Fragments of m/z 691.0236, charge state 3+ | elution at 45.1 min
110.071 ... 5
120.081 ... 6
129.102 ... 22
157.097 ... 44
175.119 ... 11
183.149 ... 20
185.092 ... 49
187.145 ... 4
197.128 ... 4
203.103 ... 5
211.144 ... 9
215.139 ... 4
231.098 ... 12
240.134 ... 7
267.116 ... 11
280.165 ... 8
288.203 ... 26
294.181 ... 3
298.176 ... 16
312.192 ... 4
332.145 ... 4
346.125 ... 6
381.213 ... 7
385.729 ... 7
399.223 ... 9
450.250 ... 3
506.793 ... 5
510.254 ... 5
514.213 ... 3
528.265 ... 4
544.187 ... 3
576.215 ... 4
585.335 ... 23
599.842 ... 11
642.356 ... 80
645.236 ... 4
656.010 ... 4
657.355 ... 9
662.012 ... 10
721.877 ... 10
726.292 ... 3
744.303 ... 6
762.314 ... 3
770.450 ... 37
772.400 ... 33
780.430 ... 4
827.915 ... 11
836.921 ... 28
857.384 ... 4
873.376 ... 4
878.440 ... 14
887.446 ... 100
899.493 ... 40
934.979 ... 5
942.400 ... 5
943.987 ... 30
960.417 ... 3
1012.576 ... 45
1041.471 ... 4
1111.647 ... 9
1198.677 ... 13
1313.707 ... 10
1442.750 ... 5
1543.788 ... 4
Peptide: SPITETEDSVLEKGPAELR
Match confidence: 99%
Mods: none
Molecular formula: C88H147N23O34
Monoisotopic mass: 2070.0481 Da
Precursor error: +0.4 ppm
Matched intensity: 90%
Bonds covered: 17 of 18
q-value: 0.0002
Source protein: Cardiomyopathy-associated protein 5 (CMYA5, Q8N3K9)
Protein positions: 1659-1677
Taxon: Homo sapiens
Neutral mass: 2070.049 Da
Ion assignments:
a2+ 157.097
y1+ 175.119
PI-CO internal 183.149
b2+ 185.092
IT-CO internal 187.145
IT-H2O internal 197.128
TE-CO internal 203.103
PI internal 211.144
IT internal 215.139
TE internal 231.098
b3-H2O+ 280.165
y2+ 288.203
PIT-H2O internal 294.181
b3+ 298.176
PIT internal 312.192
TET internal 332.145
TED internal 346.125
b4-H2O+ 381.213
y7++ 385.729
b4+ 399.223
y8++ 450.250
y9++ 506.793
b5-H2O+ 510.254
b5+ 528.265
y5+ 585.335
y11++ 599.842
y6+ 642.356
y12++ 657.355
y18+++ 662.012
y13++ 721.877
y7+ 770.450
y14++ 772.400
b16++ 827.915
y15++ 836.921
b8+ 873.376
y16-H2O++ 878.440
y16++ 887.446
y8+ 899.493
y17-H2O++ 934.979
b9-H2O+ 942.400
y17++ 943.987
b9+ 960.417
y9+ 1012.576
b10-H2O+ 1041.471
y10+ 1111.647
y11+ 1198.677
y12+ 1313.707
y13+ 1442.750
y14+ 1543.788

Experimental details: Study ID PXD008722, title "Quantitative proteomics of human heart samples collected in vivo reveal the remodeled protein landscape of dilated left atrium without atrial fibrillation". The analysed material came from Homo sapiens. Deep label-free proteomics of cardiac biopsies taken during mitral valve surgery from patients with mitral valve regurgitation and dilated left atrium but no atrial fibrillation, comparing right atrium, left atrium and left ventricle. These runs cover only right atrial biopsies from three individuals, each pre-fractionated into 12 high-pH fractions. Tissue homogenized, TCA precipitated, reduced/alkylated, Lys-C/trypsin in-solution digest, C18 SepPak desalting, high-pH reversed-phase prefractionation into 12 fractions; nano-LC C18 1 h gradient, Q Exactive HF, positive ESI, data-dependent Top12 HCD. Sample details: material: right atrium biopsy; clinical group: mitral valve regurgitation; fraction: 7. Protease: trypsin. Fragmentation: HCD.